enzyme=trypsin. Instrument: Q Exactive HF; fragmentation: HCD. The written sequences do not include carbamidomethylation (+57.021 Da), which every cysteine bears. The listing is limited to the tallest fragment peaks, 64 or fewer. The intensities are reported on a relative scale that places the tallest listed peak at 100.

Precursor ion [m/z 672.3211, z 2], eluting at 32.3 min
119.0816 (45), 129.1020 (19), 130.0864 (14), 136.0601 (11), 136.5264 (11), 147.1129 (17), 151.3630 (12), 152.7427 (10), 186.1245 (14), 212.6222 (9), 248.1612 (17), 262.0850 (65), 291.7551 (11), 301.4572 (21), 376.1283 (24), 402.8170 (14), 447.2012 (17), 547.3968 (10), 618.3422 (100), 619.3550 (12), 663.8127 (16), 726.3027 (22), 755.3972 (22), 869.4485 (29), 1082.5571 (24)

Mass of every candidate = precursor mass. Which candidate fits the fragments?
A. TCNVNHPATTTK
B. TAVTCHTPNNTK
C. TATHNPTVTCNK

A fits best.

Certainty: 0.99
Peak assignments: 129.1020 [y1-H2O], 130.0864 [y1-NH3], 147.1129 [y1], 248.1612 [y2], 262.0850 [b2], 376.1283 [b3], 618.3422 [y6], 663.8127 [prec-NH3(2+)], 726.3027 [b6], 755.3972 [y7], 869.4485 [y8], 1082.5571 [y10]